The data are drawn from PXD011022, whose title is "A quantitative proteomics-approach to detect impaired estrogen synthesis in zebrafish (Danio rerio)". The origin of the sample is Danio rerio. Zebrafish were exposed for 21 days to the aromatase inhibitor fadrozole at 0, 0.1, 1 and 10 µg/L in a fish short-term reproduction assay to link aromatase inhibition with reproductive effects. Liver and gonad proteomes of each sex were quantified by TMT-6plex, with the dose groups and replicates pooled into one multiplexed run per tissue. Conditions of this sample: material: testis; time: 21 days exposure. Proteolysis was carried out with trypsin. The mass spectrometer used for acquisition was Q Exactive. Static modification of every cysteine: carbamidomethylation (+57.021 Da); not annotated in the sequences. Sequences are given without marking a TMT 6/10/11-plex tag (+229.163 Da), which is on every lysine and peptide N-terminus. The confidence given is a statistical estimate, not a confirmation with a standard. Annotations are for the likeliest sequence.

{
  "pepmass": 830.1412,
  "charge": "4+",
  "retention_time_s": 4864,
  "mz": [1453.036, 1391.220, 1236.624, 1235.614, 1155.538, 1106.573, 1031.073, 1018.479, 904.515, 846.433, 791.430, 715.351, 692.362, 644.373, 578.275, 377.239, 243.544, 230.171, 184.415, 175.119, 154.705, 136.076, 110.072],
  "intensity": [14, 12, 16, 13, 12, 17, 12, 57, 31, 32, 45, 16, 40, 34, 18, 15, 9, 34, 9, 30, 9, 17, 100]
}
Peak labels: 175.119 is y1+, 644.373 is y5+, 846.433 is y7+, 1018.479 is y9+, 1155.538 is y10+, 578.275 is y10++, 377.239 is b1+, 692.362 is b3+, 791.430 is b4+, 904.515 is b5+, 1106.573 is b7+, 1235.614 is b8+, 715.351 is b10++, 110.072 is H immonium, 136.076 is Y immonium, 230.171 is cleaved tag, 1236.624 is b8+ iso1
Possible sequences:
1. FWEVISDEHGIDPTGSYHGDSDLQLDR | 90%
Modifications: only the fixed ones
Matched intensity: 89%
Bonds covered: 12 of 26
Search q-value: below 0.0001
Precursor neutral mass: 3316.536 Da
Residues the ladder does not order: W2-E3, S6-D7, H9-G10, I11-Y17, G19-D20, S21-D22, L23-D26